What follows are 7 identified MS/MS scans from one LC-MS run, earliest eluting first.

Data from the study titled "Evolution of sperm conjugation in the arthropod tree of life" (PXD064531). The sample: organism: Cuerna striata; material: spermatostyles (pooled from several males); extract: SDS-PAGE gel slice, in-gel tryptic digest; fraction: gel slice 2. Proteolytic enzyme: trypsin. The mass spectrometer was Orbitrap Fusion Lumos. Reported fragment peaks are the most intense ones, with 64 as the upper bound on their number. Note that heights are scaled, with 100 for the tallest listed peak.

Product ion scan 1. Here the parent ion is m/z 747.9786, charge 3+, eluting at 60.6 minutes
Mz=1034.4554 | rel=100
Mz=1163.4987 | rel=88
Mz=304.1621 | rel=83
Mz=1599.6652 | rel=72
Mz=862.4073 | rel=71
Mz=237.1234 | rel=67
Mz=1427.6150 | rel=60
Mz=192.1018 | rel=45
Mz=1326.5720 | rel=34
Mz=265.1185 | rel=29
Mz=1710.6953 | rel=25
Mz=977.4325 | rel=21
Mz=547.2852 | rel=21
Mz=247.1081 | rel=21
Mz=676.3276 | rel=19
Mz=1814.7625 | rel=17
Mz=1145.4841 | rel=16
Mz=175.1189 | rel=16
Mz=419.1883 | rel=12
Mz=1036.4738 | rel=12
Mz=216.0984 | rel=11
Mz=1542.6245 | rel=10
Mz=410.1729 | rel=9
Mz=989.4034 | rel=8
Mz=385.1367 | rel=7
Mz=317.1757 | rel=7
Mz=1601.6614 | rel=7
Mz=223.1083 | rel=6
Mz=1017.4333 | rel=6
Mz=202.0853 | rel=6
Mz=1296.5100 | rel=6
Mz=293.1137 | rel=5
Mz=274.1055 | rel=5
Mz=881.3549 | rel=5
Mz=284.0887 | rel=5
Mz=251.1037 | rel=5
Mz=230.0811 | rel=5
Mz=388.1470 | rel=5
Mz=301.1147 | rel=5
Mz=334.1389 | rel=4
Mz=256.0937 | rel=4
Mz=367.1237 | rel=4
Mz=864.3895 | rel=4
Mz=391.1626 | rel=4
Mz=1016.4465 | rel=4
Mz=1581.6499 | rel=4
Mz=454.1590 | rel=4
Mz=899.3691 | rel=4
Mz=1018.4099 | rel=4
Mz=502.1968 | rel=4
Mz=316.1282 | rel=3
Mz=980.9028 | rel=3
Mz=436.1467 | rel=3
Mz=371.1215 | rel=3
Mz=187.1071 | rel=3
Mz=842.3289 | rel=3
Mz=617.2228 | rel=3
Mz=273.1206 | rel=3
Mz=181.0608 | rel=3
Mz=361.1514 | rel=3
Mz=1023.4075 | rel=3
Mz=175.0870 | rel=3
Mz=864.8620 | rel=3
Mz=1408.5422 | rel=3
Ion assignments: 175.1189 [y1] | 216.0984 [SQ internal] | 223.1083 [YS-CO internal] | 237.1234 [a2] | 247.1081 [b2-H2O] | 251.1037 [YS internal] | 256.0937 [GDT-H2O internal] | 265.1185 [b2] | 273.1206 [SQG internal] | 274.1055 [GDT internal] | 293.1137 [YE internal] | 301.1147 [QGD internal] | 304.1621 [y2] | 316.1282 [WE internal] | 388.1470 [SQGD internal] | 410.1729 [b3-H2O] | 419.1883 [y3] | 547.2852 [y4] | 676.3276 [y5] | 862.4073 [y6] | 899.3691 [y15-NH3 2+] | 977.4325 [y7] | 980.9028 [y16-NH3 2+] | 989.4034 [y16 2+] | 1016.4465 [y8-H2O] | 1017.4333 [y8-NH3] | 1034.4554 [y8] | 1145.4841 [y9-H2O] | 1163.4987 [y9] | 1326.5720 [y10] | 1427.6150 [y11] | 1542.6245 [y12] | 1581.6499 [y13-H2O] | 1599.6652 [y13] | 1710.6953 [y14-NH3] | 1814.7625 [y15]
Candidate: YTYSQGDTYEGDWEKDER
Match probability: 0.99
Calculated monoisotopic mass: 2240.9134 Da
Backbone bonds with an ion: 15 of 17
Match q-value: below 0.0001

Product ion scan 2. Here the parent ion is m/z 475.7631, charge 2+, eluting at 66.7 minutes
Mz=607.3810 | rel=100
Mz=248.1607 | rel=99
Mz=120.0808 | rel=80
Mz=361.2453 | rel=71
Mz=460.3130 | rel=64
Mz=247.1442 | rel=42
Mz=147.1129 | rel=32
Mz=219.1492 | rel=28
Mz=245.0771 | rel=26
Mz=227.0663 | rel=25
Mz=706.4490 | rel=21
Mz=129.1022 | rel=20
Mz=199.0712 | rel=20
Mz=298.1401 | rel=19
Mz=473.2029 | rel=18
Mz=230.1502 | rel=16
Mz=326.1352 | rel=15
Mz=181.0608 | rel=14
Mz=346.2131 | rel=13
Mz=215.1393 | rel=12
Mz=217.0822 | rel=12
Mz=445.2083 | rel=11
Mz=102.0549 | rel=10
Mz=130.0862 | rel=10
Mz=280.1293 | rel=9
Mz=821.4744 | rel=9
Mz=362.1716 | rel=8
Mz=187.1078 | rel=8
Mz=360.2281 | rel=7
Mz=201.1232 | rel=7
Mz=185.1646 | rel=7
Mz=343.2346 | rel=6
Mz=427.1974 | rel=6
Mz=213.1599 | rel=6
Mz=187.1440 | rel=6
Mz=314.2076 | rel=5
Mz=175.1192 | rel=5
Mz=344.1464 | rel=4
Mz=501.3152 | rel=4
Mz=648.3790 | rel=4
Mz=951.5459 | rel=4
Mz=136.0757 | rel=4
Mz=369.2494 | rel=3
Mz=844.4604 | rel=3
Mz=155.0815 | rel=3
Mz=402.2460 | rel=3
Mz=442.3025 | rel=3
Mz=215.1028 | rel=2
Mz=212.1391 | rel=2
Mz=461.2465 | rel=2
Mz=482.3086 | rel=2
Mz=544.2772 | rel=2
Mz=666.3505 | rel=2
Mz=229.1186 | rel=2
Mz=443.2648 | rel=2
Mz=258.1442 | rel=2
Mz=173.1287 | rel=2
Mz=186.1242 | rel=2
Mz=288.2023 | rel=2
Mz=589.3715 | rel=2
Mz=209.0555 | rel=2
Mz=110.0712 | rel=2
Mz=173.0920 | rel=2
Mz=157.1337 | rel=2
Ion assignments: 102.0549 [a1] | 120.0808 [imm(F)] | 129.1022 [y1-H2O] | 130.0862 [y1-NH3] | 147.1129 [y1] | 185.1646 [VI-CO internal] | 187.1078 [DV-CO internal] | 187.1440 [IT-CO internal] | 213.1599 [VI internal] | 215.1028 [DV internal] | 215.1393 [IT internal] | 217.0822 [a2] | 219.1492 [VF-CO internal] | 227.0663 [b2-H2O] | 230.1502 [y2-H2O] | 245.0771 [b2] | 247.1442 [VF internal] | 248.1607 [y2] | 314.2076 [VIT internal] | 326.1352 [b3-H2O] | 343.2346 [y3-H2O] | 344.1464 [b3] | 346.2131 [VFV internal] | 360.2281 [FVI internal] | 361.2453 [y3] | 362.1716 [DVF internal] | 442.3025 [y4-H2O] | 460.3130 [y4] | 473.2029 [b4-H2O] | 589.3715 [y5-H2O] | 607.3810 [y5] | 706.4490 [y6] | 821.4744 [y7]
Candidate: EDVFVITK
Match probability: 0.99
Calculated monoisotopic mass: 949.5120 Da
Backbone bonds with an ion: 7 of 7
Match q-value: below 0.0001

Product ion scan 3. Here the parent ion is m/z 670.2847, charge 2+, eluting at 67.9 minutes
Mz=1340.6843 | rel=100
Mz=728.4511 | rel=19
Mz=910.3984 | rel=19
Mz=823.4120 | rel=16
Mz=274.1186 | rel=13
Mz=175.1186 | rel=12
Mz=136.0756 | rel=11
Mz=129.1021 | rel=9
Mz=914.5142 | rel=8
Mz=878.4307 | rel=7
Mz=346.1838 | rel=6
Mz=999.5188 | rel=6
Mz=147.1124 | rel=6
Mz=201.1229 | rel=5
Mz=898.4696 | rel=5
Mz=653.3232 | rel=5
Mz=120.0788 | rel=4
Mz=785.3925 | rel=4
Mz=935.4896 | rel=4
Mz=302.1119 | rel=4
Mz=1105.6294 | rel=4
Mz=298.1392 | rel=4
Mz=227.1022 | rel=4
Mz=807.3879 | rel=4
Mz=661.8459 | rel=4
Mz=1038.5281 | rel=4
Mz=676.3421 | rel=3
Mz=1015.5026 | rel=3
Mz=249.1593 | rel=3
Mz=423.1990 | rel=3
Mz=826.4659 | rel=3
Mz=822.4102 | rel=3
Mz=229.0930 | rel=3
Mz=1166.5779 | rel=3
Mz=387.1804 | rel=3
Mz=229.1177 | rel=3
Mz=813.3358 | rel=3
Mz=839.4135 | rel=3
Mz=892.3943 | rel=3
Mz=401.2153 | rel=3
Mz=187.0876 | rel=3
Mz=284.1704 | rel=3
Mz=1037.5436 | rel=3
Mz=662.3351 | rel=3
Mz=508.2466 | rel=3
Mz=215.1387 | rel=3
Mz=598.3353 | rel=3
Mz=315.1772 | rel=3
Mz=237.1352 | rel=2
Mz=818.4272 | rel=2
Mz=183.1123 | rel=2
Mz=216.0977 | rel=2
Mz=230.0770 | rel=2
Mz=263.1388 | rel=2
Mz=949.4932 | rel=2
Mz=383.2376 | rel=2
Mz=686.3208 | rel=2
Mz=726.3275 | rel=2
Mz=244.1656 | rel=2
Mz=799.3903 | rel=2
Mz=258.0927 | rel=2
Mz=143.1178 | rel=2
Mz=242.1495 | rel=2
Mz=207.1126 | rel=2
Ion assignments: 120.0788 [imm(F)] | 129.1021 [y1-H2O] | 147.1124 [y1] | 274.1186 [a2] | 302.1119 [b2] | 387.1804 [y3-H2O] | 653.3232 [y5] | 813.3358 [y6] | 892.3943 [y7-H2O] | 910.3984 [y7]
Candidate: DWQPC(+57.02)TFEEK
Match probability: 0.99
Calculated monoisotopic mass: 1338.5551 Da
Backbone bonds with an ion: 5 of 9
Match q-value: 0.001

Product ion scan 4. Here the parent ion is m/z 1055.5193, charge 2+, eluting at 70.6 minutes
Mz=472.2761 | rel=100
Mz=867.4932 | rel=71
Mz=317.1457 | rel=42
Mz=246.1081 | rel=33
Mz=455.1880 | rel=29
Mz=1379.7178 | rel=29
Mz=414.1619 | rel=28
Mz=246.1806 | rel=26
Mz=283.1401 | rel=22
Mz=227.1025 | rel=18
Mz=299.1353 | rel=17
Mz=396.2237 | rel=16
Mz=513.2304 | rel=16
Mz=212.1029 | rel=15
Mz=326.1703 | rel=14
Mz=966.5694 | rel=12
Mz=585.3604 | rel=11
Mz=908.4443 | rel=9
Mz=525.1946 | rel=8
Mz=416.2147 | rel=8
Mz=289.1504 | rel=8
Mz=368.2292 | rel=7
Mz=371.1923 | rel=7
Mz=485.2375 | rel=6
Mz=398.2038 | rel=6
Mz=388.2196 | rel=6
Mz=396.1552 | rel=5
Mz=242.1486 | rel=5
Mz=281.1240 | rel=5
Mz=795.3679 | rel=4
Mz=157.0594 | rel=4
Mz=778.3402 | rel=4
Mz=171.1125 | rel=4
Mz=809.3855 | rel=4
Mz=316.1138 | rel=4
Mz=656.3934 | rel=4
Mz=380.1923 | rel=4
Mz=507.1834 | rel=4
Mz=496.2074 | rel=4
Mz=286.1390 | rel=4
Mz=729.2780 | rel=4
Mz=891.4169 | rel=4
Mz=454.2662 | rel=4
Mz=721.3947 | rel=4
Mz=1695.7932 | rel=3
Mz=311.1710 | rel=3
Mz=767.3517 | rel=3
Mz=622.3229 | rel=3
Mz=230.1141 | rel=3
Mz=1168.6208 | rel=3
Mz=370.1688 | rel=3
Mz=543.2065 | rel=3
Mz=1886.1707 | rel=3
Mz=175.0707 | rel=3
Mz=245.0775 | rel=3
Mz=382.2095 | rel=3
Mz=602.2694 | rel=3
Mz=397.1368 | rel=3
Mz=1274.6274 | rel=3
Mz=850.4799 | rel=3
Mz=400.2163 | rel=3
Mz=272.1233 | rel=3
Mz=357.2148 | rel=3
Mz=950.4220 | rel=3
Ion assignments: 157.0594 [b2-H2O] | 171.1125 [AV internal] | 175.0707 [b2] | 212.1029 [PN internal] | 227.1025 [EP internal] | 230.1141 [SAA internal] | 242.1486 [AAV internal] | 245.0775 [DE internal] | 246.1081 [b3] | 246.1806 [y2] | 283.1401 [PNA internal] | 286.1390 [VAD internal] | 289.1504 [a4] | 299.1353 [b4-H2O] | 311.1710 [VPN internal] | 316.1138 [ADE internal] | 317.1457 [b4] | 326.1703 [PEV internal] | 357.2148 [y3-H2O] | 382.2095 [VPNA internal] | 388.2196 [a5] | 396.2237 [PNAL internal] | 398.2038 [b5-H2O] | 414.1619 [PNSD internal] | 416.2147 [b5] | 454.2662 [y4-H2O] | 472.2761 [y4] | 513.2304 [PNSDV internal] | 585.3604 [y5] | 622.3229 [PNALPE internal] | 656.3934 [y6] | 867.4932 [y8] | 966.5694 [y9] | 1168.6208 [y11] | 1379.7178 [y13]
Candidate: SSAAVADEPNSDVPNALPEVK
Match probability: 0.99
Calculated monoisotopic mass: 2109.0226 Da
Backbone bonds with an ion: 12 of 20
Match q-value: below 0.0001

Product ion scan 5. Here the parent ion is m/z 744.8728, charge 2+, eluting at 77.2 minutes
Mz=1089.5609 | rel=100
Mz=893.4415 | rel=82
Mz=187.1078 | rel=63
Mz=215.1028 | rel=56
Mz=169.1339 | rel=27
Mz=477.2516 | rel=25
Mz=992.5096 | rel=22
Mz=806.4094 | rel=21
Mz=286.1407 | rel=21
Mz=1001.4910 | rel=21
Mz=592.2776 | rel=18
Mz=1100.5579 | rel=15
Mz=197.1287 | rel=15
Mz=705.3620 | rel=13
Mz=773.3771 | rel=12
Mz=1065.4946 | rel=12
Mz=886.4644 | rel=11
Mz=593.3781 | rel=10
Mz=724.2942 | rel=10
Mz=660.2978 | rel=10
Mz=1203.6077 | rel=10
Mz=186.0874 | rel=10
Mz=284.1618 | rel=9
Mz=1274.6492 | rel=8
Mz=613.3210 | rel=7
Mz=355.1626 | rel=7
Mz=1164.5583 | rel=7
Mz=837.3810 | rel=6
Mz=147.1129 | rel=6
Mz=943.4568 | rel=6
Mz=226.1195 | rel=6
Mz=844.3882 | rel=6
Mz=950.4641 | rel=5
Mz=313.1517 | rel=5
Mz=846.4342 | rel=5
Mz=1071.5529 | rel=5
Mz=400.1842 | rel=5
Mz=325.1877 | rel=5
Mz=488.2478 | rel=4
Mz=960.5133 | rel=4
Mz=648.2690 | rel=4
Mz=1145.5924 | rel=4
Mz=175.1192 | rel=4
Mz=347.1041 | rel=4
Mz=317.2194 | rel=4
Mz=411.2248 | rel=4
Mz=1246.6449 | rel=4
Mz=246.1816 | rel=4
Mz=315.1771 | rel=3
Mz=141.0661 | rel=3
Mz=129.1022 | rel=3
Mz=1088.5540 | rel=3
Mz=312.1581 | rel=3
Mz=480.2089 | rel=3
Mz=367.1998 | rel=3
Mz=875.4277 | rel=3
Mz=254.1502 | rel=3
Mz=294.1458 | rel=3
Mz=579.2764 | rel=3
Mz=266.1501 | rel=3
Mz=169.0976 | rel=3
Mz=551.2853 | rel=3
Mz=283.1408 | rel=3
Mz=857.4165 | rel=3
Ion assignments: 129.1022 [y1-H2O] | 147.1129 [y1] | 169.1339 [PV-CO internal] | 186.0874 [AN internal] | 187.1078 [a2] | 197.1287 [PV internal] | 215.1028 [b2] | 246.1816 [y2] | 266.1501 [PVS-H2O internal] | 283.1408 [ANP internal] | 284.1618 [PVS internal] | 286.1407 [b3] | 317.2194 [y3] | 347.1041 [DC(+57.02)A internal] | 400.1842 [b4] | 477.2516 [y4] | 480.2089 [b5-NH3] | 488.2478 [y9-NH3 2+] | 579.2764 [b6-NH3] | 592.2776 [y5] | 613.3210 [PVSTLD internal] | 705.3620 [y6] | 806.4094 [y7] | 875.4277 [y8-H2O] | 893.4415 [y8] | 992.5096 [y9] | 1071.5529 [y10-H2O] | 1089.5609 [y10] | 1203.6077 [y11] | 1274.6492 [y12]
Candidate: DVANPVSTLDC(+57.02)AVK
Match probability: 0.99
Calculated monoisotopic mass: 1487.7290 Da
Backbone bonds with an ion: 12 of 13
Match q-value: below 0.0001

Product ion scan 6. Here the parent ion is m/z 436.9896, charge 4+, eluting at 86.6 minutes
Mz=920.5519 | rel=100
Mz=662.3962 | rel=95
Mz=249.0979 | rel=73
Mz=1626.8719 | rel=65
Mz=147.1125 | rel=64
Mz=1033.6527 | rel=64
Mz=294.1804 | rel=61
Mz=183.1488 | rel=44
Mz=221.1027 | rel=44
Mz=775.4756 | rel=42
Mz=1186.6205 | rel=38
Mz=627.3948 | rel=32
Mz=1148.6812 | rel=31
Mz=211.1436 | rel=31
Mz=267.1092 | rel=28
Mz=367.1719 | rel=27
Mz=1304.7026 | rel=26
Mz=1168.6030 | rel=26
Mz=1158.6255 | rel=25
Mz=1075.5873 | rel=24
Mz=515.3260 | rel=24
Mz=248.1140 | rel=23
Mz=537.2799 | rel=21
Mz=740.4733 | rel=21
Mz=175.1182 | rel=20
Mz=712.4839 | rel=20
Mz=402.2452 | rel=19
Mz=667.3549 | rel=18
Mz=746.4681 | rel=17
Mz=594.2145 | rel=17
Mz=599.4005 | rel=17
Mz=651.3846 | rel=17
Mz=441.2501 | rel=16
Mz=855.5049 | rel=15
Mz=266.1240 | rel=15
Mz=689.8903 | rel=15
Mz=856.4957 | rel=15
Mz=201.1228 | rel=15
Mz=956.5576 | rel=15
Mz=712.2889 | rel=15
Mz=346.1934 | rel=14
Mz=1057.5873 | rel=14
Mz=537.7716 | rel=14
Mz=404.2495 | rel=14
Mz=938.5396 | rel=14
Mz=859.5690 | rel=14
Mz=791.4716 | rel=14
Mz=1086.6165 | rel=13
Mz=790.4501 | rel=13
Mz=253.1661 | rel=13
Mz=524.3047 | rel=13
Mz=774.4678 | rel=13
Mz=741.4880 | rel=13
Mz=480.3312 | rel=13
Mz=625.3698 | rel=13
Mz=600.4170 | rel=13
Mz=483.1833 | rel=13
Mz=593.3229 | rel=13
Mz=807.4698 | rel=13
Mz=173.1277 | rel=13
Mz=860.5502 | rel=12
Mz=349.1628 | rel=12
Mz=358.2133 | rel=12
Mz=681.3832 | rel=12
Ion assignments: 147.1125 [y1] | 294.1804 [y2] | 349.1628 [b3-H2O] | 358.2133 [PLF internal] | 367.1719 [b3] | 404.2495 [y6 2+] | 441.2501 [y3] | 480.3312 [ILRP internal] | 483.1833 [HETD internal] | 625.3698 [y10 2+] | 651.3846 [y5] | 681.3832 [y11-NH3 2+] | 689.8903 [y11 2+] | 712.2889 [b6] | 1033.6527 [y8] | 1148.6812 [y9] | 1304.7026 [b11] | 1626.8719 [y13-NH3]
Candidate: TQHETDILRPLFFK
Match probability: 0.99
Calculated monoisotopic mass: 1743.9308 Da
Backbone bonds with an ion: 9 of 13
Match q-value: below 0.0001

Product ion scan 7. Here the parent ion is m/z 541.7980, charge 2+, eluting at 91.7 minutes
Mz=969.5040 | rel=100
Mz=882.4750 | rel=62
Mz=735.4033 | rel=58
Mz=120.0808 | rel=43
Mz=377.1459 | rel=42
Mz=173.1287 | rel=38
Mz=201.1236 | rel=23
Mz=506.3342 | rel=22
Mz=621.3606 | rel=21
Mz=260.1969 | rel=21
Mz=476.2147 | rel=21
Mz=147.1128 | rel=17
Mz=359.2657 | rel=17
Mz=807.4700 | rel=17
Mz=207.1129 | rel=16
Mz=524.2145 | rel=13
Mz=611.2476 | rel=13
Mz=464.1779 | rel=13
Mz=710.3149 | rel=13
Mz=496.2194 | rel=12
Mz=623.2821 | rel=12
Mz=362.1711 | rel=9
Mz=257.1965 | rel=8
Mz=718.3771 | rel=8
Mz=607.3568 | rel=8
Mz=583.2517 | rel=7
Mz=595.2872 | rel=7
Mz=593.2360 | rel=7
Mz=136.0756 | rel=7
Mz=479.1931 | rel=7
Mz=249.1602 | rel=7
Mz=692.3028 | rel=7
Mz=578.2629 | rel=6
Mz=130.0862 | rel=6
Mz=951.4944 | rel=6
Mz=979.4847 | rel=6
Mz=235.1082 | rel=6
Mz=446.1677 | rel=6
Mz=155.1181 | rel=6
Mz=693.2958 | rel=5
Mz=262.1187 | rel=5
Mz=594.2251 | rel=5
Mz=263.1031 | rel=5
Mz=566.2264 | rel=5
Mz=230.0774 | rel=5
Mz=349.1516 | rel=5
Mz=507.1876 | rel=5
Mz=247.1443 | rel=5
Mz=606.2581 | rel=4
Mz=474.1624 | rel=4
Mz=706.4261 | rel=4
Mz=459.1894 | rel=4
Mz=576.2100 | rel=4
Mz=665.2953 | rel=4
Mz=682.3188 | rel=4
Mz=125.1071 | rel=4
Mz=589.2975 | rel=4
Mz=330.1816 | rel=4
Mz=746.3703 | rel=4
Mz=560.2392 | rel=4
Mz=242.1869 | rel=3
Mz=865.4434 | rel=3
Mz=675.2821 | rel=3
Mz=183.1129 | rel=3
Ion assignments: 120.0808 [imm(F)] | 130.0862 [y1-NH3] | 147.1128 [y1] | 173.1287 [a2] | 183.1129 [b2-H2O] | 201.1236 [b2] | 207.1129 [SF-CO internal] | 230.0774 [ND internal] | 235.1082 [SF internal] | 242.1869 [y2-H2O] | 247.1443 [FV internal] | 260.1969 [y2] | 262.1187 [FN internal] | 263.1031 [DF internal] | 330.1816 [b3-H2O] | 349.1516 [SFN internal] | 359.2657 [y3] | 362.1711 [DFV internal] | 377.1459 [FND internal] | 464.1779 [SFND internal] | 476.2147 [NDFV internal] | 506.3342 [y4] | 524.2145 [FNDF internal] | 560.2392 [b5-NH3] | 621.3606 [y5] | 718.3771 [y6-NH3] | 735.4033 [y6] | 865.4434 [y7-NH3] | 882.4750 [y7] | 951.4944 [y8-H2O] | 969.5040 [y8]
Candidate: LSFNDFVIK
Match probability: 0.99
Calculated monoisotopic mass: 1081.5808 Da
Backbone bonds with an ion: 8 of 8
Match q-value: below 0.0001